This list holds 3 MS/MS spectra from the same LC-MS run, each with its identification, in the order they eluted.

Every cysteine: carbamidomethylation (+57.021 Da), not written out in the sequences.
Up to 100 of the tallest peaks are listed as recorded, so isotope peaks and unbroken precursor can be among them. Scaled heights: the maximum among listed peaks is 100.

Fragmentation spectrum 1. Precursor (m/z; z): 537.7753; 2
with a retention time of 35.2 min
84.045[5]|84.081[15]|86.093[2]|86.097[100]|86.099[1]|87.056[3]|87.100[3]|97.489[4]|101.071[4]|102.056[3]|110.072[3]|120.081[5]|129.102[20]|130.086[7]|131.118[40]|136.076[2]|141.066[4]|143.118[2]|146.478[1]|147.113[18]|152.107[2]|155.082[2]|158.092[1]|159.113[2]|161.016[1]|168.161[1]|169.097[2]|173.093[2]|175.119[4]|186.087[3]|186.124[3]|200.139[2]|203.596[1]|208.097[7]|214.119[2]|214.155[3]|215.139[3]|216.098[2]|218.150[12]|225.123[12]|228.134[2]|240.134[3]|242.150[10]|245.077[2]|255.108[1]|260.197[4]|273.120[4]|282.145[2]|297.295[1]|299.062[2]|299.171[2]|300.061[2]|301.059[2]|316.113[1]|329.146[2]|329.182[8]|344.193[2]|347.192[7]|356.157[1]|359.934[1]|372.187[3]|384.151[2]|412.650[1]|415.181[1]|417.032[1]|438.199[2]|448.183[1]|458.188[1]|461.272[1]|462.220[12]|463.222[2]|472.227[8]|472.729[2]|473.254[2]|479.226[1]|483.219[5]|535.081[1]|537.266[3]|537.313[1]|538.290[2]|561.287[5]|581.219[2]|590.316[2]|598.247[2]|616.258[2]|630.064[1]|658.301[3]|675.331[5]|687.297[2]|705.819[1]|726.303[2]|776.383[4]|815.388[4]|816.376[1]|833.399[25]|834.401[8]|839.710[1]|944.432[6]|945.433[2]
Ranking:
- LQGTNVDEAK (confidence 0.99)
Error: +0.7 ppm
Cleavages seen: 8 of 9
Peak annotations:
84.045  immonium E-H2O
84.081  immonium K-NH3
86.097  immonium L/I
87.056  immonium N
87.100  immonium L/I isotope
101.071  immonium Q
102.056  immonium E
129.102  y1-H2O
130.086  y1-NH3
147.113  y1
158.092  internal QG-CO
186.087  internal QG
186.124  internal NV-CO
200.139  y2-H2O
214.119  internal NV
214.155  a2
216.098  internal TN
218.150  y2
225.123  b2-NH3
242.150  b2
245.077  internal DE
255.108  internal GTN-H2O
273.120  internal GTN
282.145  b3-NH3
299.171  b3
316.113  internal DEA
329.146  internal NVD
329.182  y3-H2O
347.192  y3
372.187  internal GTNV
415.181  internal VDEA
458.188  internal NVDE
462.220  y4
463.222  y4 isotope
472.227  y9-H2O++
472.729  y9-H2O++ isotope
561.287  y5
658.301  y6-NH3
675.331  y6
776.383  y7
815.388  y8-H2O
816.376  y8-NH3
833.399  y8
834.401  y8 isotope
944.432  y9-NH3
945.433  y9-NH3 isotope

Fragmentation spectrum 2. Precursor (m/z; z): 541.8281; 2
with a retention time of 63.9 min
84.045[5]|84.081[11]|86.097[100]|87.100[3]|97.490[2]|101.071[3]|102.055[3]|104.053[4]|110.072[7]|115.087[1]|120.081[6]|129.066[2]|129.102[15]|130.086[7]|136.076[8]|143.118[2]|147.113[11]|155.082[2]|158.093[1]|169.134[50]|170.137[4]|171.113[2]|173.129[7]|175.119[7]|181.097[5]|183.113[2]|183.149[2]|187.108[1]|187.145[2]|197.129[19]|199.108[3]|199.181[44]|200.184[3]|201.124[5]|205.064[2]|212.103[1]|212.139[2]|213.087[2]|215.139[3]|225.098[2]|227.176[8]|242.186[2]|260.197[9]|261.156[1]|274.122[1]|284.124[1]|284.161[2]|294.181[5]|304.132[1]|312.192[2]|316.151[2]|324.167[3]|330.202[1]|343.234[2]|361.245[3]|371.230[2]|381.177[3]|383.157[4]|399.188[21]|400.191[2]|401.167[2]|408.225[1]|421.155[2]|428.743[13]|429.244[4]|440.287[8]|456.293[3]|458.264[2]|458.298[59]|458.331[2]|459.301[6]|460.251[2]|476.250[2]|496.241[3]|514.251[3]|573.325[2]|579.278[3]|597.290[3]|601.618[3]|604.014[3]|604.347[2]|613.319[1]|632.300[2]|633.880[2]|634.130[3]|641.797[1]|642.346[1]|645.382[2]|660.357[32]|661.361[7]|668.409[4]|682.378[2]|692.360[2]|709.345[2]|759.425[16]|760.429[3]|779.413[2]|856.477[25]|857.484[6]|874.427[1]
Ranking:
- IIPVSDPTLK (confidence 0.99)
Error: +3.1 ppm
Cleavages seen: 8 of 9
Peak annotations:
84.081  immonium K-NH3
86.097  immonium L/I
87.100  immonium L/I isotope
129.102  y1-H2O
130.086  y1-NH3
147.113  y1
169.134  internal PV-CO
170.137  internal PV-CO isotope
171.113  internal PT-CO
181.097  internal PT-H2O
187.108  internal VS
187.145  internal TL-CO
197.129  internal PV
199.108  internal PT
199.181  a2
200.184  a2 isotope
213.087  internal DP
215.139  internal TL
227.176  b2
242.186  y2-H2O
260.197  y2
284.161  internal PVS
294.181  internal PTL-H2O
312.192  internal PTL
343.234  y3-H2O
361.245  y3
399.188  internal PVSD
400.191  internal PVSD isotope
401.167  internal SDPT
428.743  y8++
429.244  y8++ isotope
440.287  y4-H2O
458.298  y4
459.301  y4 isotope
496.241  internal PVSDP
573.325  y5
597.290  internal PVSDPT
642.346  y6-H2O
660.357  y6
661.361  y6 isotope
759.425  y7
760.429  y7 isotope
856.477  y8
857.484  y8 isotope

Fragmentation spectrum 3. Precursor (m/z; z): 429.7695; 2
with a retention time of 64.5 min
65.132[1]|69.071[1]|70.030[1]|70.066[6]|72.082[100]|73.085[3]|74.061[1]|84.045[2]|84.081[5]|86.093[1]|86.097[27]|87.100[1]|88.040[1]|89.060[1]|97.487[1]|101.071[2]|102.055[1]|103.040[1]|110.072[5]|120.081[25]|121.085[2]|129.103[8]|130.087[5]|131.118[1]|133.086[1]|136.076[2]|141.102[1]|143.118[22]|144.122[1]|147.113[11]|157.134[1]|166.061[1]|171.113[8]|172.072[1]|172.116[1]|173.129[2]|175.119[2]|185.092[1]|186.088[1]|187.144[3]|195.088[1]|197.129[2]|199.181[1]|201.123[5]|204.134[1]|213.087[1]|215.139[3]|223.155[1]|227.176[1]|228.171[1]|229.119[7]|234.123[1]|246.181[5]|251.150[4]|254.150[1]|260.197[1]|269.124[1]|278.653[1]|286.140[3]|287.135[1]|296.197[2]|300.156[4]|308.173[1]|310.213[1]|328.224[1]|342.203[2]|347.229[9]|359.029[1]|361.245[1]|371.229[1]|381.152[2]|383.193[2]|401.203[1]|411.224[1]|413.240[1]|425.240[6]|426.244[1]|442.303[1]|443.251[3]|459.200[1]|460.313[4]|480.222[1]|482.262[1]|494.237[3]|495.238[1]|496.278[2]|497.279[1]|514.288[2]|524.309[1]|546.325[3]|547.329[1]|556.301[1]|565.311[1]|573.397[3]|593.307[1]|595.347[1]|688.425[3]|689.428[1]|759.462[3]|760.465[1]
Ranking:
- VADILTVK (confidence 0.98)
Error: +2.6 ppm
Cleavages seen: 7 of 7
Peak annotations:
72.082  immonium V
73.085  immonium V isotope
74.061  immonium T
84.081  immonium K-NH3
86.097  immonium L/I
87.100  immonium L/I isotope
88.040  immonium D
129.103  y1-H2O
130.087  y1-NH3
143.118  a2
144.122  a2 isotope
147.113  y1
171.113  b2
172.116  b2 isotope
173.129  internal TV-CO
187.144  internal LT-CO
197.129  internal LT-H2O
199.181  internal IL-CO
201.123  internal TV
215.139  internal LT
227.176  internal IL
228.171  y2-H2O
229.119  internal DI
246.181  y2
286.140  b3
300.156  internal ADI
310.213  internal ILT-H2O
328.224  internal ILT
342.203  internal DIL
347.229  y3
371.229  y7-H2O++
413.240  internal ADIL
442.303  y4-H2O
443.251  internal DILT
460.313  y4
573.397  y5
595.347  b6-H2O
688.425  y6
689.428  y6 isotope
759.462  y7
760.465  y7 isotope

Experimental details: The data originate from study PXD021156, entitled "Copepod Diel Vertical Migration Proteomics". Sample details: organism: Pleuromamma xiphias; material: whole body (single copepod); setting: open ocean, subtropical Atlantic, plankton tow. The proteins were cleaved with trypsin. Recorded with HCD fragmentation (instrument: Q Exactive).